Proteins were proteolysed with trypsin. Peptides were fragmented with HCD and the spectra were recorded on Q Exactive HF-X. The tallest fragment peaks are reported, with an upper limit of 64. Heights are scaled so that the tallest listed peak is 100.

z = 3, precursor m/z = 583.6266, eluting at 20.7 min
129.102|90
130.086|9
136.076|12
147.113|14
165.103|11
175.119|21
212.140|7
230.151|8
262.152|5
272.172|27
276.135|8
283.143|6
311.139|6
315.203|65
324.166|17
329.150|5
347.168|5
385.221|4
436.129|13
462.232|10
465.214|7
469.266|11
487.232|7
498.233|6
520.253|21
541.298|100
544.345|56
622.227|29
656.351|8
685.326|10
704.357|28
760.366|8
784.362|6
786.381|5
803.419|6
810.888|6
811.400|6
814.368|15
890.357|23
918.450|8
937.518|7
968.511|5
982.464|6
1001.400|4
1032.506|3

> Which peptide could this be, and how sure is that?
KTTEEKNDVLENNSK
Estimated confidence: 99%

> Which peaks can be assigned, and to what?
129.102 -> y1-18, 130.086 -> y1-17, 147.113 -> y1, 212.140 -> b2-18, 230.151 -> b2, 462.232 -> y4, 465.214 -> b8-17^2, 704.357 -> y6, 760.366 -> y13^2, 803.419 -> y7, 810.888 -> y14^2, 918.450 -> y8, 1032.506 -> y9

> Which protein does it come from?
M-phase phosphoprotein 8 (Mphosph8, Q3TYA6), residues 452 to 466.

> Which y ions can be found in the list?
y1, y4, y6, y7, y8, y9, y13 and y14.